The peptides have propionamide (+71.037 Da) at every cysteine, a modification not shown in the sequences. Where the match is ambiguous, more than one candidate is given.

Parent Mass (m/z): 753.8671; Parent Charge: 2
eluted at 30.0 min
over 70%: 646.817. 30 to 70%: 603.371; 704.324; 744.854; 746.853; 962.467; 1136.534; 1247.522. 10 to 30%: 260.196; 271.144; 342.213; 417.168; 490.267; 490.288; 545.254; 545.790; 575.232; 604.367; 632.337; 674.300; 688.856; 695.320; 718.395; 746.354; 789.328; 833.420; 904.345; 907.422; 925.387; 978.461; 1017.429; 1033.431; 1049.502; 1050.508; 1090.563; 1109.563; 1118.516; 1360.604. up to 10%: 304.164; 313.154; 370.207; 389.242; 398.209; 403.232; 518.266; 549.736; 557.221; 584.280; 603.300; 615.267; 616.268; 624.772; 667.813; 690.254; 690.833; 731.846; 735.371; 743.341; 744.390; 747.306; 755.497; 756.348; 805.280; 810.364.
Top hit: VDSDKEDDITELK
How sure: 99%
Modified residues: none
Precursor error: +6.6 ppm
Explained intensity: 54%
Bonds covered: 12 of 12
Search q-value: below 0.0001
Protein: Rap1 GTPase-GDP dissociation stimulator 1 (RAP1GDS1, P52306)
Position in protein: 278-290
Order not shown by the fragments: none
Peak identities:
260.20	y2
389.24	y3
417.17	b4
490.29	y4
545.25	b5
545.79	y9^2+
603.30	y10^2+
603.37	y5
615.27	b11-18^2+
646.82	y11^2+
674.30	b6
695.32	y12-18^2+
704.32	y12^2+
718.40	y6
744.85	p-18^2+
789.33	b7
833.42	y7
904.35	b8
962.47	y8
1017.43	b9
1090.56	y9
1247.52	b11
1360.60	b12

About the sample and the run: The sample comes from Homo sapiens. Recorded for this sample: material: cerebral cortex; clinical group: chronic traumatic encephalopathy; extract: sarkosyl-insoluble fraction. Cleaved with trypsin. Acquisition was done on timsTOF Pro.